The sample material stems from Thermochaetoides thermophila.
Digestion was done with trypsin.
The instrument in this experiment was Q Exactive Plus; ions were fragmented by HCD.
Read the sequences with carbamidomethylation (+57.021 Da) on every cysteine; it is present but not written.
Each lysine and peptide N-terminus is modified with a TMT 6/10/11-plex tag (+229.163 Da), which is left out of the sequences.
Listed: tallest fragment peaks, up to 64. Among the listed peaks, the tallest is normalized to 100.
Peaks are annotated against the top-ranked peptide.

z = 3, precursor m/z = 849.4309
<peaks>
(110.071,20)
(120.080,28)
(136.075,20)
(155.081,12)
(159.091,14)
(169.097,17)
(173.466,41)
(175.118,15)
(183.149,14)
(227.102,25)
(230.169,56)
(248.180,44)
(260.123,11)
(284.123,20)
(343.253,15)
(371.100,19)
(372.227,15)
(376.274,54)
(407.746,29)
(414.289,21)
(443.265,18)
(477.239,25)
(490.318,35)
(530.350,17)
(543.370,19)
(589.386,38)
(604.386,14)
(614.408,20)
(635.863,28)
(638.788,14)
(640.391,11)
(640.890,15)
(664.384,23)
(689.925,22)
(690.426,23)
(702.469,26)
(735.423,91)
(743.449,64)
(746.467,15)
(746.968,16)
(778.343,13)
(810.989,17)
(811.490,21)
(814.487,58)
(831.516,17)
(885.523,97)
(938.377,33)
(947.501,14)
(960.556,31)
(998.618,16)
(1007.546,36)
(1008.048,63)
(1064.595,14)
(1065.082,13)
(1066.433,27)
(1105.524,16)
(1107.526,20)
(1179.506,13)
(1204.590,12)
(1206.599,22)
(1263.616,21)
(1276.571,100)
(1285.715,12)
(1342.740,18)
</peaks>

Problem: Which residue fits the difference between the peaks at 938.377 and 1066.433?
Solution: The two peaks differ by 128.056; this matches glutamine (Q), residue mass 128.059.

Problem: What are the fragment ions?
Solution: 175.12 [y1], 477.24 [y4], 778.34 [y6], 938.38 [y7], 1066.43 [y8], 1276.57 [y10], 638.79 [y10^2], 543.37 [b3], 614.41 [b4], 743.45 [b5], 814.49 [b6], 885.52 [b7], 159.09 [imm. W], 230.17 [intact tag]

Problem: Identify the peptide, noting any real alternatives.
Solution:
#1 VTIAEAALSNAPLQCWDNSTR [very strong, 99%]
Probable second peptide in the scan: SVTFAPDCVGPEVEEIVNK (3+, m/z 850.11): 376.27 [y1], 490.32 [y2], 589.39 [y3], 664.38 [b4], 702.47 [y4], 735.42 [b5], 831.52 [y5], 947.50 [b7], 960.56 [y6], 1107.53 [b8], 1206.60 [b9], 1263.62 [b10], 1285.72 [y9], 1342.74 [y10]